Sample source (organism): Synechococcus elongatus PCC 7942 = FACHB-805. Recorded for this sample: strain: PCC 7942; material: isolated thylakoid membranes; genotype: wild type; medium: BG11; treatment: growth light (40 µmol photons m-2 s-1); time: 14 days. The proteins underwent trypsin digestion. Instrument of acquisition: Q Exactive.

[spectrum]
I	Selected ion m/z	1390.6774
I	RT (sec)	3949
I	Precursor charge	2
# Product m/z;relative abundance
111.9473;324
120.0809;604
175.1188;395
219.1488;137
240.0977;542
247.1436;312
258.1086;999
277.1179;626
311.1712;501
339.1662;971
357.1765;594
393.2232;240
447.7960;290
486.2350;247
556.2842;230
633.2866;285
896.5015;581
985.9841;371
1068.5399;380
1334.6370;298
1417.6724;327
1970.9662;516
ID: EQVFELPTGGAAVM(ox)HEGDNLLYFAR
P(correct): 0.90
Elemental formula: C124H186N32O39S
Precursor error: +4.6 ppm
Explained intensity: 81%
Bond coverage: 9 of 24
Precursor neutral mass: 2779.340 Da
Residues whose order the peaks leave open: E1-Q2, F4-E5, L6-M14, H15-E16, G17-D18, N19-L21, F23-A24
Identified fragments:
175.12,y1
393.22,y3
556.28,y4
896.50,y7
1068.54,y9
1334.64,y11
258.11,b2
357.18,b3
633.29,b5
1970.97,y19-CH4SO
240.10,b2-H2O
339.17,b3-H2O
486.24,b4-H2O
219.15,int(VF-CO)
247.14,int(VF)
277.12,int(FE)
120.08,imm F